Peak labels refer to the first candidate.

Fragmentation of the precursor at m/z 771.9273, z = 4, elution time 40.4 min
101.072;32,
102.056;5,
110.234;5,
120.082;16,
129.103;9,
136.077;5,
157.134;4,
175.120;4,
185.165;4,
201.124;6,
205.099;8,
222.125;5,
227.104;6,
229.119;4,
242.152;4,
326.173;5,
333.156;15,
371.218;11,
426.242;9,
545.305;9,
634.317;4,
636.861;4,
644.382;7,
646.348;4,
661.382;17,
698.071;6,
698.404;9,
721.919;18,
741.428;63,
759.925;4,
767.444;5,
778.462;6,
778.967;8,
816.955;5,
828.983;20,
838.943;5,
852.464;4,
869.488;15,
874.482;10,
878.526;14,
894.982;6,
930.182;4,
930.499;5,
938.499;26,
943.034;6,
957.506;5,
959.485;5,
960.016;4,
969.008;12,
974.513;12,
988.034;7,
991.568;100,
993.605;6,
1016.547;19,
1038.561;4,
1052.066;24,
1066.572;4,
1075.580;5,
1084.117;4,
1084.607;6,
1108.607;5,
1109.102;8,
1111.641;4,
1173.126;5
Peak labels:
| m/z | ion |
|---|---|
| 741.428 | y7 |
| 101.072 | imm(Q) |
| 938.499 | b17²⁺ |
| 1052.066 | b20²⁺ |
| 1016.547 | b19²⁺ |
| 869.488 | y8 |
| 371.218 | y7²⁺ |
| 545.305 | y5 |
| 426.242 | y8-H2O²⁺ |
| 1109.102 | b21²⁺ iso1 |
| 988.034 | b18²⁺ |
| 644.382 | y6 |
| 993.605 | b9 |
| 767.444 | b7 |
| 816.955 | b15²⁺ |
| 1108.607 | b21²⁺ |
| 102.056 | imm(E) |
| 852.464 | y8-NH3 |
| 175.120 | y1 |
| 759.925 | b14²⁺ |
| 157.134 | a2 |
| 242.152 | GAI internal |
Call: AIRPDTILLSVMHANNEVGAIQPVAEIGR (confidence 0.90)
Formula: C134H226N40O41S; Error: +8.1 ppm; Backbone bonds with an ion: 13 of 28; Protein match: Cysteine desulfurase IscS (iscS, A0A8S0WNZ6); Protein's organism: Acididesulfobacillus acetoxydans; Neutral mass: 3083.680 Da; Stretches of unproven order: A1-I7, S10-A14, N16-E17, A25-G28

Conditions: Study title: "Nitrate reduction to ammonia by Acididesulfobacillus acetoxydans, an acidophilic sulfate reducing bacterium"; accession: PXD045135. Source species: Acididesulfobacillus acetoxydans. Recorded for this sample: strain: DSM 29876; material: cells; medium: anoxic basal medium with glycerol and yeast extract; time: mid-exponential phase; treatment: sulfate as electron acceptor (20 mM sulfate). Protease for the digest: trypsin. The measurements used Orbitrap Exploris 480 as the mass spectrometer and HCD for fragmentation.